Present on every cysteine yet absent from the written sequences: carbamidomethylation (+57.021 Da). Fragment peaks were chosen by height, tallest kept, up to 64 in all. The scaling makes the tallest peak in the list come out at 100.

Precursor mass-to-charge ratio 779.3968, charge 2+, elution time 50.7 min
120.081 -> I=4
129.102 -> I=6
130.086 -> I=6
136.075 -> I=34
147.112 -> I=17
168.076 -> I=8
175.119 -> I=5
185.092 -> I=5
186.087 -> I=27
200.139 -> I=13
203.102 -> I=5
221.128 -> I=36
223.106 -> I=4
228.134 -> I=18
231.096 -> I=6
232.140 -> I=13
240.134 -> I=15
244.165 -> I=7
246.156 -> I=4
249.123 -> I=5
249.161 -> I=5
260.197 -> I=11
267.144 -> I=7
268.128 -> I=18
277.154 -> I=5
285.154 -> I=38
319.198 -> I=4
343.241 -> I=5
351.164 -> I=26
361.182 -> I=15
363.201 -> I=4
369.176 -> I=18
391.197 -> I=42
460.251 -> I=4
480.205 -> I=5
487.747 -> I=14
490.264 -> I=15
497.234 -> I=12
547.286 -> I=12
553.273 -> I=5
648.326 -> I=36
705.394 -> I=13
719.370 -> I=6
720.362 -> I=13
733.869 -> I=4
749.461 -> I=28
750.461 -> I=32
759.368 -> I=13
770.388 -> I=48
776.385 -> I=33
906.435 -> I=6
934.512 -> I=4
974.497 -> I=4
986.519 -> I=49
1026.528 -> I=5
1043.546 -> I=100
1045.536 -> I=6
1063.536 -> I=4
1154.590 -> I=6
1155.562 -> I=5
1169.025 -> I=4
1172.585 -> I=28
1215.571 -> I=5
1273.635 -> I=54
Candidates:
* QGVTEGPIQTSVEGR: 0.99
Modified residues: none
Monoisotopic mass: 1556.7794 Da
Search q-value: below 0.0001
Matched peaks: 1043.546 = y10; 1273.635 = y12; 986.519 = y9; 770.388 = prec-H2O++; 285.154 = b3; 648.326 = y6; 776.385 = y7; 1172.585 = y11; 186.087 = b2; 268.128 = b3-NH3; 369.176 = b4-NH3; 361.182 = y3; 232.140 = y2; 759.368 = y7-NH3; 547.286 = y5; 497.234 = b5-H2O; 168.076 = b2-H2O; 267.144 = b3-H2O; 231.096 = int(TE); 1026.528 = y10-NH3; 175.119 = y1; 1155.562 = y11-NH3; 203.102 = int(TE-CO); 460.251 = y4

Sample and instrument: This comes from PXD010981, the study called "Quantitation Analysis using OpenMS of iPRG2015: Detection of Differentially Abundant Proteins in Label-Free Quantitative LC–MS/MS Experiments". The sample under study is from Saccharomyces cerevisiae. Sample details: strain: S288c (ATCC 204508); material: tryptic digest of whole cells with spiked-in protein digests; spike-in mixture: sample 1. Protease for the digest: trypsin. Mass spectrometer Q Exactive, fragmentation HCD.